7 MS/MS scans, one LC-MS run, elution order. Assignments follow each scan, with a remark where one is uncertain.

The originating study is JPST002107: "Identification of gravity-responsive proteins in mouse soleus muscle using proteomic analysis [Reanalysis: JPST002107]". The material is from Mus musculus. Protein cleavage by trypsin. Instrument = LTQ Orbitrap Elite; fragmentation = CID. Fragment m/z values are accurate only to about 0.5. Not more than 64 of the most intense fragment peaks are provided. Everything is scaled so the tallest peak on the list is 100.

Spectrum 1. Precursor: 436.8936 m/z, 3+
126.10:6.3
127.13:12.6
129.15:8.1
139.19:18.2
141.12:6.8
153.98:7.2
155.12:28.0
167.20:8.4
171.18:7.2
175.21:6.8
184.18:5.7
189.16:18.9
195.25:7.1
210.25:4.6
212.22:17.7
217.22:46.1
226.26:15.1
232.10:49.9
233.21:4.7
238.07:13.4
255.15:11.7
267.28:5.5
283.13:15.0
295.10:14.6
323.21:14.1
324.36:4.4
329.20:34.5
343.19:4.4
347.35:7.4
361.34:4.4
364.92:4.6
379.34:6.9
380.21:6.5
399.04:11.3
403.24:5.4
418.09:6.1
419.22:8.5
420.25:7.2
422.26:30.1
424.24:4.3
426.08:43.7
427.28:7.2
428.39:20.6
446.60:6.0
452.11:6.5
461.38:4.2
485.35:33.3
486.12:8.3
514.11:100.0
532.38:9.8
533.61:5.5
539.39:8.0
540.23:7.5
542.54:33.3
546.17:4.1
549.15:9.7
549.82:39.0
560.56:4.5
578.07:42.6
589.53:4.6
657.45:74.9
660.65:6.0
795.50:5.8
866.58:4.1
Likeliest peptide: GPAGPSGPVGK[+57.0215]DGR
Posterior probability: 0.55
Alternative assignments: [+57.0215]-GPAGPSGPVGKDGR - 0.10
The fragments leave the site open.
Marked peaks, taking the likeliest candidate: 175.21 [y1 +R]; 232.10 [y2 +G]; 347.35 [y3 +D]; 532.38 [y4 +K[+57.0215]]; 589.53 [y5 +G]; 295.10 [y5²⁺]; 514.11 [y10²⁺]; 542.54 [y11²⁺ +G]; 578.07 [y12²⁺ +A]; 155.12 [b2 +GP]; 226.26 [b3 +A]; 283.13 [b4 +G]; 539.39 [b12²⁺]; 127.13 [a2]; 255.15 [a4]

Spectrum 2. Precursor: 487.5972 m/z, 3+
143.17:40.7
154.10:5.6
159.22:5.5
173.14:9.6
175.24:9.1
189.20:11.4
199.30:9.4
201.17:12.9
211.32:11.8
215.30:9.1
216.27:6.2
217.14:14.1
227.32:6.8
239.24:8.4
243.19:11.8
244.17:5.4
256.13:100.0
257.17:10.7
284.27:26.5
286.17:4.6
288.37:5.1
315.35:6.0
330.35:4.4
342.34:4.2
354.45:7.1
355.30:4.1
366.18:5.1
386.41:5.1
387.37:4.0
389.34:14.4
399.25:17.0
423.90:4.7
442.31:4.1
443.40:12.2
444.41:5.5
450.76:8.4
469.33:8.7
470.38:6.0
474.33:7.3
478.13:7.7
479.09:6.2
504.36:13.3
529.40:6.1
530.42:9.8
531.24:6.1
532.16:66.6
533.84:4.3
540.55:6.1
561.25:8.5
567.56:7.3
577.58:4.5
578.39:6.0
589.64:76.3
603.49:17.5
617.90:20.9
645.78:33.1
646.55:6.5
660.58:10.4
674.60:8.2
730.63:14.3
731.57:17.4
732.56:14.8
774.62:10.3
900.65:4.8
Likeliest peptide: [+57.0215]-ILDPAYQVDKGGK
Posterior probability: 0.70
Alternative assignments: none
Marked peaks: 389.34 [y4]; 504.36 [y5 +D]; 603.49 [y6 +V]; 731.57 [y7 +Q]; 532.16 [y10²⁺ +PAY]; 589.64 [y11²⁺ +D]; 645.78 [y12²⁺ +L]; 284.27 [b2 +[+57.0215]-IL]; 399.25 [b3 +D]; 567.56 [b5 +PA]; 730.63 [b6 +Y]; 243.19 [y3-H2O]; 143.17 [a1]; 256.13 [a2]

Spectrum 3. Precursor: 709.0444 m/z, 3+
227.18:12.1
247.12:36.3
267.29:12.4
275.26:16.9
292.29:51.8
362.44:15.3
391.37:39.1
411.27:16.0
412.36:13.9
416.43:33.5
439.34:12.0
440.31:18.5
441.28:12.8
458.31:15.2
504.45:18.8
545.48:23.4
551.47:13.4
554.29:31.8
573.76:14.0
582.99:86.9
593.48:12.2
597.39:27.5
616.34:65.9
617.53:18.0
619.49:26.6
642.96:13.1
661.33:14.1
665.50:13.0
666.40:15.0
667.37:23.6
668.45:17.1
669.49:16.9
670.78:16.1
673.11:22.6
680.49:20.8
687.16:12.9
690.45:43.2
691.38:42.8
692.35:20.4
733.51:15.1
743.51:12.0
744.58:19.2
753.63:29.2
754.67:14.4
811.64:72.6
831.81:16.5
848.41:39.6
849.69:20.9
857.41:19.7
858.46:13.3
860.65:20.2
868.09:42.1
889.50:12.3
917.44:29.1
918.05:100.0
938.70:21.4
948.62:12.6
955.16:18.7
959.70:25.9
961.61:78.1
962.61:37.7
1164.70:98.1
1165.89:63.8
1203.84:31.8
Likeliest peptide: YKVLN[+0.9840]ASAIPEGQYIDSKK
Posterior probability: 0.95
Alternative assignments: none
Chemical formula: C96H153N23O31
Calculated mass: 2124.1103 Da
Marked peaks: 362.44 [y3 +SKK]; 753.63 [y6 +YID]; 938.70 [y8 +GQ]; 1164.70 [y10 +PE]; 582.99 [y10²⁺]; 811.64 [y15²⁺]; 868.09 [y16²⁺ +L]; 292.29 [b2 +YK]; 391.37 [b3 +V]; 504.45 [b4 +L]; 619.49 [b5 +N[+0.9840]]; 690.45 [b6 +A]; 848.41 [b8 +SA]; 961.61 [b9 +I]; 687.16 [b13²⁺]; 275.26 [y2 or b2-NH3]; 754.67 [y6 13C]; 962.61 [b9 13C]; 1165.89 [y10 13C]

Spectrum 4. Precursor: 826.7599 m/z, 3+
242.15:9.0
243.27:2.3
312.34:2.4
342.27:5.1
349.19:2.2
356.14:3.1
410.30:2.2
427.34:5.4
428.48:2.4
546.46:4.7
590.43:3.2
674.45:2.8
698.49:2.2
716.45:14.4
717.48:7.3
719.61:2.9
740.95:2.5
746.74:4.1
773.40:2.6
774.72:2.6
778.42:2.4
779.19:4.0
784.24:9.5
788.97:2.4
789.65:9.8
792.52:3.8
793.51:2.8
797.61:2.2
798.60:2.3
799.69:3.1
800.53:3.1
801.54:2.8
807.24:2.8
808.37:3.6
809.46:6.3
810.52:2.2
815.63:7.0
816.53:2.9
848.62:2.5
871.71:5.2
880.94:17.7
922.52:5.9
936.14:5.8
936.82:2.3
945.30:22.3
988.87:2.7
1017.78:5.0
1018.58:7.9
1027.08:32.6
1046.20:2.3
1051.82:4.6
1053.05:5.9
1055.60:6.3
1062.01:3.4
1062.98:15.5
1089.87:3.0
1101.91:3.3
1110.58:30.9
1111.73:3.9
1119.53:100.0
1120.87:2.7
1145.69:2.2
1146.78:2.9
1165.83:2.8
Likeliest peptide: LQLSKNVLC[+57.0215]SAC[+57.0215]SGQGGKSGAVQK as its M+1 isotope
Posterior probability: 0.55
Alternative assignments: LQLSKN[+0.9840]VLC[+57.0215]SAC[+57.0215]SGQGGKSGAVQK - 0.05
Marked peaks, taking the likeliest candidate: 1018.58 [y20²⁺]; 1062.01 [y21²⁺ +S]; 242.15 [b2 +LQ]; 880.94 [b17²⁺]; 945.30 [b18²⁺ +K]

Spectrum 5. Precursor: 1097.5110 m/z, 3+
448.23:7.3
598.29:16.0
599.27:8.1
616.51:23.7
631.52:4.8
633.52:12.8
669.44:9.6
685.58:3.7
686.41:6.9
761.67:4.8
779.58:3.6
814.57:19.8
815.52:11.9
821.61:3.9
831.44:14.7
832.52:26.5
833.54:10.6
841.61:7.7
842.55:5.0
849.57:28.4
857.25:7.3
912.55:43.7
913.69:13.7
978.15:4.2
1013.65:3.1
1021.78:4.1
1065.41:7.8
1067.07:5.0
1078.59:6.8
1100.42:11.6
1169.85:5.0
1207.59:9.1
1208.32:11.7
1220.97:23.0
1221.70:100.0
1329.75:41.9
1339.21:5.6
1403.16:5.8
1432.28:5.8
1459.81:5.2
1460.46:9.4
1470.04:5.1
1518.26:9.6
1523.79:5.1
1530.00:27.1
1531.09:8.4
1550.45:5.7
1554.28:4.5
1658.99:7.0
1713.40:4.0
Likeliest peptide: NAADNFSEPSESSGAITARDEIDAPN[+0.9840]ASLDPK
Posterior probability: 0.25
Alternative assignments: NAADNFSEPSESSGAITARDEIDAPNASLDPK as its M+1 isotope - 0.10
Marked peaks, taking the likeliest candidate: 978.15 [y19²⁺]; 1021.78 [y20²⁺ +S]; 1065.41 [y21²⁺ +S]; 1221.70 [y24²⁺ +PSE]; 1329.75 [y26²⁺ +SE]; 1460.46 [y28²⁺ +NF]; 633.52 [b6]; 849.57 [b8 +SE]; 616.51 [b6-NH3]; 832.52 [b8-NH3]; 821.61 [a8]; 833.54 [b8-NH3 13C]

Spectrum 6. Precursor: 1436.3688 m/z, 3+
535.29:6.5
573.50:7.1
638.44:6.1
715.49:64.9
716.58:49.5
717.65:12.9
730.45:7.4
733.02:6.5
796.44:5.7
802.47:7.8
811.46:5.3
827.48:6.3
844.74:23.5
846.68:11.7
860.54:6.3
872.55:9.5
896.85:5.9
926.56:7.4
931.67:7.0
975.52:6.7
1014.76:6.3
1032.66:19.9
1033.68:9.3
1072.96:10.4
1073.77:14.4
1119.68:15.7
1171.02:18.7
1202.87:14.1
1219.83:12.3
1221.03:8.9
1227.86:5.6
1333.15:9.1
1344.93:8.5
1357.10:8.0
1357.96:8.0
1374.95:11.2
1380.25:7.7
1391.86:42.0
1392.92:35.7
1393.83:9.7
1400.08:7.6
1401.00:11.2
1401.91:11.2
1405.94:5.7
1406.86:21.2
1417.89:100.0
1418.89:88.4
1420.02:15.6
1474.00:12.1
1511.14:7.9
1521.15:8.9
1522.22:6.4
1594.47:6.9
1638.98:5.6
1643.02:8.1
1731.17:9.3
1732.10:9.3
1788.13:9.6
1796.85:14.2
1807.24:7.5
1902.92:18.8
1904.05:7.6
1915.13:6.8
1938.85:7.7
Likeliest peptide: KDSEWSLGESPAGGEEQDKQNANSQLSTLFVEKPQTGSVK as its M+1 isotope
Posterior probability: 0.80
Alternative assignments: none
Marked peaks: 844.74 [y8]; 1072.96 [y10 +VE]; 1219.83 [y11 +F]; 1333.15 [y12 +L]; 1521.15 [y14 +ST]; 802.47 [y22³⁺]; 926.56 [y25³⁺ +EQD]; 1594.47 [y30²⁺]; 1731.17 [y33²⁺ +GES]; 846.68 [b7]; 1032.66 [b9 +GE]; 1119.68 [b10 +S]; 1344.93 [b13 +PAG]; 1401.91 [b14 +G]; 1902.92 [b18]; 1915.13 [y36-H2O²⁺]; 715.49 [b6-H2O]; 1014.76 [b9-H2O]; 1202.87 [y22²⁺ or y11-NH3]; 1033.68 [b9 13C]; 1221.03 [y11 13C]; 1522.22 [y14 13C]; 1904.05 [b18 13C]

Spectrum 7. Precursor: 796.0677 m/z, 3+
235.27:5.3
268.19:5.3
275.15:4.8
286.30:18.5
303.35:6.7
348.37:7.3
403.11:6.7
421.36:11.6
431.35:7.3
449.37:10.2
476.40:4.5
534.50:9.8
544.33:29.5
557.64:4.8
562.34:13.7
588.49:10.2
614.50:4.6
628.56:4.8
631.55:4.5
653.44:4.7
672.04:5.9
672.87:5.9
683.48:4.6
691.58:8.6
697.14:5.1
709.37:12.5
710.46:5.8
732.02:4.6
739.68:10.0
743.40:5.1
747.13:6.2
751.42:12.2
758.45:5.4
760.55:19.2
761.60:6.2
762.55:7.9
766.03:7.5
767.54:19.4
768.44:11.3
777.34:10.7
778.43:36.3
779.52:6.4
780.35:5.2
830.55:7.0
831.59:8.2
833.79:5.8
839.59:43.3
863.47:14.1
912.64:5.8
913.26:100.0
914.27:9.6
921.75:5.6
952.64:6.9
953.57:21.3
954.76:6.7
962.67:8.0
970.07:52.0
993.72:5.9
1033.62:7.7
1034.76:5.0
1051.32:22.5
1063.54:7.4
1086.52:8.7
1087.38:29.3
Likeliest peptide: TLAYLFSGAQTAEAEASSGGAAK[+57.0215]K
Posterior probability: 0.60
Alternative assignments: TLAYLFSGAQTAEAEASSGGAAKK[+57.0215] - 0.05
The fragments leave the site open.
Marked peaks, taking the likeliest candidate: 588.49 [y6]; 762.55 [y8 +SS]; 962.67 [y10 +EA]; 1033.62 [y11 +A]; 732.02 [y15²⁺]; 767.54 [y16²⁺ +A]; 839.59 [y18²⁺ +SG]; 913.26 [y19²⁺ +F]; 1051.32 [y21²⁺ +YL]; 1086.52 [y22²⁺ +A]; 286.30 [b3 +TLA]; 449.37 [b4 +Y]; 562.34 [b5 +L]; 709.37 [b6 +F]; 777.34 [b15²⁺]; 431.35 [b4-H2O]; 544.33 [b5-H2O]; 691.58 [b6-H2O]; 778.43 [b7-H2O]; 421.36 [a4]; 534.50 [a5]; 710.46 [b6 13C]; 779.52 [b7-H2O 13C]; 1034.76 [y11 13C]